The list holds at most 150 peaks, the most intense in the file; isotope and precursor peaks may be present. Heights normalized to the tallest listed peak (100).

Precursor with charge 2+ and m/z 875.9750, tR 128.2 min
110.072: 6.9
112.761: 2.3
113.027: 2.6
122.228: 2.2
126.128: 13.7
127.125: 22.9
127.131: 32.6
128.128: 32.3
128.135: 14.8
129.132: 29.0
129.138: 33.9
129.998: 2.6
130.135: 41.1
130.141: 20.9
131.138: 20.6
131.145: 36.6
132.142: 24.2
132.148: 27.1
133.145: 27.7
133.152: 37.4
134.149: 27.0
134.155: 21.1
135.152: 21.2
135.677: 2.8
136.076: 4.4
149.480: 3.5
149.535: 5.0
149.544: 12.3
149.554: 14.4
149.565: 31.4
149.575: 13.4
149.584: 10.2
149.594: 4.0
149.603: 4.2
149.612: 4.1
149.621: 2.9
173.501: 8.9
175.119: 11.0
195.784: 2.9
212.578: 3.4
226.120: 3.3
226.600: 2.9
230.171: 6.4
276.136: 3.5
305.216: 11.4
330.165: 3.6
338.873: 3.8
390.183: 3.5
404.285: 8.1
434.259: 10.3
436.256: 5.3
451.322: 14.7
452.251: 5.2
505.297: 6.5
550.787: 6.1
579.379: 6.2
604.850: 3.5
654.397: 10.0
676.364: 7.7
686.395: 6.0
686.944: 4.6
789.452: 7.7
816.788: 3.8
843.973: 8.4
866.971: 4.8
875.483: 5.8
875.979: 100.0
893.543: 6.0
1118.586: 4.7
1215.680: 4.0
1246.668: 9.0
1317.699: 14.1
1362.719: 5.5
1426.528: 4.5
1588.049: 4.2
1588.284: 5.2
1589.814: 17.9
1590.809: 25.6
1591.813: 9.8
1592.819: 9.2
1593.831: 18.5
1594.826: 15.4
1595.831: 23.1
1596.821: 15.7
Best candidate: [+304.2071]-EAGNINQSLMTLR [almost certain, 99%]
Modifications: a TMTpro tag on the N-terminus | Molecular formula: C67[13C]7H128N20[15N]2O24S | Calculated mass: 1749.9368 Da | Error: -0.8 ppm | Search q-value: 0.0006 | Order not shown by the fragments: G3-N4, N6-S8, L9-M10, T11-L12
Fragment assignments:
- reporter, 126.128
- reporter, 127.125
- reporter, 127.131
- reporter, 128.128
- reporter, 128.135
- reporter, 129.132
- reporter, 129.138
- reporter, 130.135
- reporter, 130.141
- reporter, 131.138
- reporter, 131.145
- reporter, 132.142
- reporter, 132.148
- reporter, 133.145
- reporter, 133.152
- reporter, 134.149
- reporter, 134.155
- reporter, 135.152
- y1+, 175.119
- tag ion, 305.216
- b1+, 434.259
- b2+, 505.297
- b4+, 676.364
- b5+, 789.452
- prec-H2O++, 866.971
- prec++, 875.979
- b8+, 1118.586
- y11+, 1246.668
- y12+, 1317.699
- b10+, 1362.719

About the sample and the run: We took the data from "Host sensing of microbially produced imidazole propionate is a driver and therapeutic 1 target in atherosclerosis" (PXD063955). organism=Mus musculus. Digestion protease: trypsin. Precursors were fragmented using HCD; instrument: Orbitrap Fusion.